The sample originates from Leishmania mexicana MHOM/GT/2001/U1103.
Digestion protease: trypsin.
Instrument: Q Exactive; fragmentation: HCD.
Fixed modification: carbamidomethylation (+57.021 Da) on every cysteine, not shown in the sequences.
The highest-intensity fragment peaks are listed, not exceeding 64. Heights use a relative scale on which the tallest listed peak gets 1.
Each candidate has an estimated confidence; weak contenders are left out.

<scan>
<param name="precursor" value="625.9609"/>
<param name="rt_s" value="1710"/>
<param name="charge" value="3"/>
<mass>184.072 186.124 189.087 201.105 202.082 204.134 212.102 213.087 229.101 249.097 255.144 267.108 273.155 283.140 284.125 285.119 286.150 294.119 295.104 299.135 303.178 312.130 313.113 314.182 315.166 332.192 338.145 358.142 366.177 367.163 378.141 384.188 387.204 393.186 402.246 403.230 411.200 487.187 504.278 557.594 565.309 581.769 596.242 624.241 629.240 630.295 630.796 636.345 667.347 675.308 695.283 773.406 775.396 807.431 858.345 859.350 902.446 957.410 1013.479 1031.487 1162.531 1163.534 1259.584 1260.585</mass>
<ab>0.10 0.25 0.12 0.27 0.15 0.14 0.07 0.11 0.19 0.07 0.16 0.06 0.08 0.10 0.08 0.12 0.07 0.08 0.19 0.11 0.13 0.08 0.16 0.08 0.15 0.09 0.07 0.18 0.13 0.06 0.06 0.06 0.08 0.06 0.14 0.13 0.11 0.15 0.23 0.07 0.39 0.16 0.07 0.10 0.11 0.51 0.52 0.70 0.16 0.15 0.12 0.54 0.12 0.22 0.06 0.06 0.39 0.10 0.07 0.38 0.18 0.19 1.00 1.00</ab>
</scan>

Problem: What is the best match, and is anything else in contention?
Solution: STQGGSVPMEEHAYVQR
Chance of being right: 99%
Next best: none close

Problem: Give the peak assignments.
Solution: 1260.585 (y10+i), 1259.584 (y10), 636.345 (y5), 773.406 (y6), 630.796 (y10(2+)+i), 630.295 (y10(2+)), 902.446 (y7), 565.309 (y4), 1031.487 (y8), 201.105 (internal PM-CO), 229.101 (internal PM), 1163.534 (y9+i), 358.142 (internal PME), 1162.531 (y9), 581.769 (y9(2+)), 202.082 (internal GGS), 487.187 (internal PMEE), 402.246 (y3), 303.178 (y2), 695.283 (internal PMEEHA), 189.087 (b2), 299.135 (b3-H2O), 624.241 (internal PMEEH), 184.072 (internal GGS-H2O), 387.204 (y6(2+)), 286.150 (y2-NH3), 1013.479 (y8-H2O), 249.097 (internal EH-H2O), 338.145 (internal EHA), 267.108 (internal EH)

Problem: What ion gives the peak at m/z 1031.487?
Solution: The signal at m/z 1031.487 is annotated y8: the last 8 residues (EEHAYVQR), charge 1+.

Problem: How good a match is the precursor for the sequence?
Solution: The computed m/z is 625.9600; the error is therefore +1.5 ppm.

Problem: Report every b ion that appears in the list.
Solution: b2.